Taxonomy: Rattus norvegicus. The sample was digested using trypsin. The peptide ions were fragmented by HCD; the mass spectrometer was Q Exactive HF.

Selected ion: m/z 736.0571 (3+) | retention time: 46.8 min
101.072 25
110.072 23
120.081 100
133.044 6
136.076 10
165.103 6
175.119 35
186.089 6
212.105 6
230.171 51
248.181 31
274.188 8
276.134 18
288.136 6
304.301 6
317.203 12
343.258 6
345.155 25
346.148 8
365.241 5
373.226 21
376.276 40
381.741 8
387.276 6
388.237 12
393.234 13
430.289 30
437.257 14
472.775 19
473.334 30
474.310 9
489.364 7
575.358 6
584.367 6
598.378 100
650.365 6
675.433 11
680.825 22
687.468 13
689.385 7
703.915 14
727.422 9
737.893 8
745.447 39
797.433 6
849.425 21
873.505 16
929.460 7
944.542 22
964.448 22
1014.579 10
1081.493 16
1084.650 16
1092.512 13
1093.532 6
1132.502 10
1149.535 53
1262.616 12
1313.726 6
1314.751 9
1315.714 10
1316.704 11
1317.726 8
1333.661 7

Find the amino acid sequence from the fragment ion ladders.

For the precursor at m/z 736.0571 in charge state 3+, the neutral mass is 2205.149 Da.

Beginning at water plus a proton (19.018), read the y ions from the C-terminus:
y1 175.119: +156.101 = R
y2 274.188: +99.069 = V
y3 387.276: +113.088 = L/I
y4 474.310: +87.034 = S
y5 575.358: +101.048 = T
y7 849.425: +274.067 = a gap that fits C(+57.02) + N (order open)
y8 964.448: +115.023 = D
y9 1092.512: +128.064 = Q
y10 1149.535: +57.023 = G
y11 1262.616: +113.081 = L/I
y12 1333.661: +71.045 = A
From the end of the y ladder to the whole peptide (MH+): 872.50 = a gap (residues unknown)

b series (read from the N-terminus; start 1.007, a proton):
b1 317.203: +316.196 = S with the terminal +229.16
b2 430.289: +113.086 = L/I
b4 598.378: +168.089 = a gap that fits A + P (order open)
b5 745.447: +147.069 = F
b6 873.505: +128.058 = Q
b7 944.542: +71.037 = A

The steps fix (+229.16)-SL<gap 168.089>FQALGQD<gap 274.067>TSLVR, where a mass stands for residues that they leave open. I and L are not distinguished.

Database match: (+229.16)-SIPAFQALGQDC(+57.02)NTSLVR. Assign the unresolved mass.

Gap 168.089 -> PA (168.090)
Gap 274.067 -> C(+57.02)N (274.074)
Peptide mass: 2205.141 Da (calculated).

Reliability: 99%
Ion assignments: y1 = 175.119, y2 = 274.188, y3 = 387.276, y4 = 474.310, y5 = 575.358, y7 = 849.425, y8 = 964.448, y9 = 1092.512, y10 = 1149.535, y11 = 1262.616, y12 = 1333.661, b1 = 317.203, b2 = 430.289, b4 = 598.378, b5 = 745.447, b6 = 873.505, b7 = 944.542, y10-17 = 1132.502, int(GQ) = 186.089, int(FQ) = 276.134, immonium Q = 101.072, immonium F = 120.081, immonium C(cam) = 133.044, intact tag = 230.171